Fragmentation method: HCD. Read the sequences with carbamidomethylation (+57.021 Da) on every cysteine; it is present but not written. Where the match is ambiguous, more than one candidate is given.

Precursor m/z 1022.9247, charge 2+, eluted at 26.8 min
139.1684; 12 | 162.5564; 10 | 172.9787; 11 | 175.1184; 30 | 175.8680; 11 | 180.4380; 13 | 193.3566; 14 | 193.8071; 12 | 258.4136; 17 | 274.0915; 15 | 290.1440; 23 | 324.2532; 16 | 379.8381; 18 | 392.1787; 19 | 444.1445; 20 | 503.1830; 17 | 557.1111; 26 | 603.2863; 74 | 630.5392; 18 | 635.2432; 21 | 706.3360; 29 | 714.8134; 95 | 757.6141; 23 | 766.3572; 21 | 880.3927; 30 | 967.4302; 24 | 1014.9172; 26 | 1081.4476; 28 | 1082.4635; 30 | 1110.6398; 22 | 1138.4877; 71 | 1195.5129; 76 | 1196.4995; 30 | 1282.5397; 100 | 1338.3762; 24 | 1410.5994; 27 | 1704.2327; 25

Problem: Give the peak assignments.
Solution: 175.1184 y1 +R | 290.1440 y2 +D | 603.2863 y5 +GQQ | 766.3572 y6 +Y | 880.3927 y8 +GG | 967.4302 y9 +S | 1138.4877 y12 +GGG | 1195.5129 y13 +G | 1282.5397 y14 +S | 1410.5994 y15 +Q | 635.2432 b6 | 503.1830 b5-NH3

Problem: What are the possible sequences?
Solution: GYGNQDQSGGGGSGGYGQQDR, 0.99